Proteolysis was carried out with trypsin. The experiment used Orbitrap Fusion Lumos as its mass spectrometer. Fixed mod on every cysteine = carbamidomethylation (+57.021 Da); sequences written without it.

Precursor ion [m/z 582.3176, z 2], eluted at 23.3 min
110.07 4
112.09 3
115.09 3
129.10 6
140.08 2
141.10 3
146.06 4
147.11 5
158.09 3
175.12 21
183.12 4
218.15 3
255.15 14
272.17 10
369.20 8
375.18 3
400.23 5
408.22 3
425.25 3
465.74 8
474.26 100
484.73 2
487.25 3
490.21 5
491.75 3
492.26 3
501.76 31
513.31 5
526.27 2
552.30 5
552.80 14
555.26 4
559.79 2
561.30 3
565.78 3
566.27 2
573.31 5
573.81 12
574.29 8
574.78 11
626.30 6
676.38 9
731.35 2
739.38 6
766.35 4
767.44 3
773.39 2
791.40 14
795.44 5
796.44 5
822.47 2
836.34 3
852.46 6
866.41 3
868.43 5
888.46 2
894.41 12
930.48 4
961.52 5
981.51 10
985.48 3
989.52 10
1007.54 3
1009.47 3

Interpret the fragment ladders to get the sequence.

The precursor ion (m/z 582.3176, charge 2+) has a neutral mass of 1162.621 Da.

y series, reading in from the C-terminus, initial value water plus a proton (19.018):
y1 175.12: +156.10 = R
y3 369.20: +194.08 = a gap that fits G + H (order open)
y? 555.26: +186.06 = a gap that fits W, or A + D, or E + G (order open)
y? 626.30: +71.04 = A
y? 739.38: +113.08 = L/I
y? 868.43: +129.05 = E
y? 981.51: +113.08 = L/I
The whole peptide (MH+) lies 182.12 above the last y ion, matching R with the terminal +26.02

Here is the b series, read from the N-terminus and starting from a proton (1.007):
b1 183.12: +182.11 = R with the terminal +26.02
b3 425.25: +242.13 = a gap that fits E + L/I, or K + N (order open)
b? 795.44: +370.19 = residues not identified by this step
b? 852.46: +57.02 = G
b? 989.52: +137.06 = H
Delta mass, final b ion to full peptide (MH+ minus water): 156.10 = R

Sequence with mass gaps: (+26)-RLELA[186.06 Da]GHR. Each L may be isoleucine.

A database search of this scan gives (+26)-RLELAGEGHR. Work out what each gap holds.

186.06 Da is GE, whose residues add up to 186.064.
Total: 1162.621 Da calculated, 1162.621 Da from the precursor.

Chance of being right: 85%
Fragment ions: 110.07 (Imm-H), 112.09 (Imm-R-NH3), 158.09 (y1-NH3), 175.12 (y1), 183.12 (b1), 369.20 (y3), 408.22 (b3-NH3), 425.25 (b3), 555.26 (y5), 573.31 (precursor-H2O++), 573.81 (precursor-NH3++), 626.30 (y6), 739.38 (y7), 767.44 (a7), 795.44 (b7), 796.44 (b7 13C), 852.46 (b8), 868.43 (y8), 961.52 (a9), 981.51 (y9), 989.52 (b9)